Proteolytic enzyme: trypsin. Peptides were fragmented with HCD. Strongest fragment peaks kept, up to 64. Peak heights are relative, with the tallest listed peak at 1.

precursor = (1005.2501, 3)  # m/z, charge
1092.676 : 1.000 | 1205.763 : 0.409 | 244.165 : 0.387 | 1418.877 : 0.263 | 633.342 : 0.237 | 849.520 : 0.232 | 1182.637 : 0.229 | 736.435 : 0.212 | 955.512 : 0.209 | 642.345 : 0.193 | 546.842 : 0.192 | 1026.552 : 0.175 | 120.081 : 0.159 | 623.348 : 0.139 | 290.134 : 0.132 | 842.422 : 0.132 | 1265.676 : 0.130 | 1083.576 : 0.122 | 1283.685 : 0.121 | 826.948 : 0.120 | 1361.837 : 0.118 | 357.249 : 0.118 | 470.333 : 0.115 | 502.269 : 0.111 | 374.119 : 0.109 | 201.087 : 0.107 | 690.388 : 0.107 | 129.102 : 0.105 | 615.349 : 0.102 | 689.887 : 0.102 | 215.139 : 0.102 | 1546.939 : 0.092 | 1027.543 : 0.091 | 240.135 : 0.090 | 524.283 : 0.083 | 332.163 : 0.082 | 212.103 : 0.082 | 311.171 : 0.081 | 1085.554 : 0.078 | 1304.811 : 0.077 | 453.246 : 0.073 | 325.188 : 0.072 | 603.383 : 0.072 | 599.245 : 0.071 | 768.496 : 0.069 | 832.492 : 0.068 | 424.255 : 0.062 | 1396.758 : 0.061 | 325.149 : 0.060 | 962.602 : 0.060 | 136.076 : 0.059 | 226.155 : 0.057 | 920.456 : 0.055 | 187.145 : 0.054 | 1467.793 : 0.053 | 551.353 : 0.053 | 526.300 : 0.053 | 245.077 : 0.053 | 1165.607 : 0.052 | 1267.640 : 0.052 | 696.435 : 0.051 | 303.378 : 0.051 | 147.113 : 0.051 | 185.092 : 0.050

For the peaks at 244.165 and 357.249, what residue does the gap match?
Difference 113.084, in line with leucine or isoleucine (L/I) (residue mass 113.084).

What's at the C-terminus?
K, that is, lysine.

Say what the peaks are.
y1-H2O: 129.102
y1: 147.113
int(TI-CO): 187.145
int(PN): 212.103
int(TI): 215.139
y2-H2O: 226.155
y2: 244.165
b2: 245.077
int(LPN): 325.188
y3: 357.249
b3: 374.119
int(VLPN): 424.255
int(PNIQ): 453.246
y4: 470.333
int(PNIQA): 524.283
y10 2+: 546.842
y11 2+: 603.383
int(PNIQAV): 623.348
b12-H2O 2+: 633.342
b12 2+: 642.345
b13-H2O 2+: 689.887
b13-H2O 2+ isotope: 690.388
y7: 768.496
b16 2+: 826.948
b7: 842.422
b8: 955.512
b9: 1026.552
b10: 1083.576
y10: 1092.676
b11-NH3: 1165.607
b11: 1182.637
y11: 1205.763
b12-H2O: 1265.676
b12: 1283.685
y13: 1361.837
b13: 1396.758
y14: 1418.877
b14: 1467.793
y15: 1546.939

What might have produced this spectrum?
1) DEELNKLLAGVTIAQGGVLPNIQAVLLPK	99%